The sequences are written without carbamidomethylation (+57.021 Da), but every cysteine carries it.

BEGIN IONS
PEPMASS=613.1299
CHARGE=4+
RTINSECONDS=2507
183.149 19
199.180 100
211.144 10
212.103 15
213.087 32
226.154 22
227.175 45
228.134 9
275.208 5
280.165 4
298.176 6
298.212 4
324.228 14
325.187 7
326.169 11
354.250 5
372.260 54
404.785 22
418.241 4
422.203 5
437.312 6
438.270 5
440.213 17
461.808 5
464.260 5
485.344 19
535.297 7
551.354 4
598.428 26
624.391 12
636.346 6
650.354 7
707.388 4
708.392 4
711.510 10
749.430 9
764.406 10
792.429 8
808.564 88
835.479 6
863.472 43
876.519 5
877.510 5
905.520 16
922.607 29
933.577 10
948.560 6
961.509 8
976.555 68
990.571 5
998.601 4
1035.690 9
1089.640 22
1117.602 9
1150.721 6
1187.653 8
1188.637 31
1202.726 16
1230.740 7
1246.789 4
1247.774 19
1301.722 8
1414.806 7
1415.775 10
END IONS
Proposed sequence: LLAGVTIAHGGVLPN[Deamidated]INPILLPKK (98%)
Chemical formula: C115H197N29O29; Theoretical neutral mass: 2448.4832 Da; Error: +3.0 ppm; Explained intensity: 69%; Bonds covered: 15 of 23; Precursor neutral mass: 2448.490 Da
Ion assignments: 183.149 int LP-CO, 199.180 a2, 211.144 int LP, 212.103 int NP, 213.087 int PN[Deamidated], 226.154 int PK, 227.175 b2, 228.134 int IN, 275.208 y2, 298.212 b3, 324.228 int PIL, 325.187 int INP, 326.169 int LPN[Deamidated], 354.250 y3-H2O, 372.260 y3, 404.785 y7^2, 437.312 int PILL, 438.270 int INPI, 440.213 int PN[Deamidated]IN, 461.808 y8^2, 485.344 y4, 598.428 y5, 624.391 y11^2, 650.354 int PN[Deamidated]INPI, 711.510 y6, 808.564 y7, 922.607 y8, 990.571 b11, 998.601 y19^2, 1035.690 y9, 1089.640 b12, 1150.721 y10, 1202.726 b13, 1230.740 y11-NH3, 1247.774 y11, 1414.806 b15

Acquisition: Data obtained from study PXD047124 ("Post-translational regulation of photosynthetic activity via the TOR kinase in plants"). The material is from Nicotiana benthamiana. Sample conditions: material: leaf; treatment: vehicle (DMSO). The protease used was trypsin. Fragment spectra were generated by HCD and measured on Q Exactive.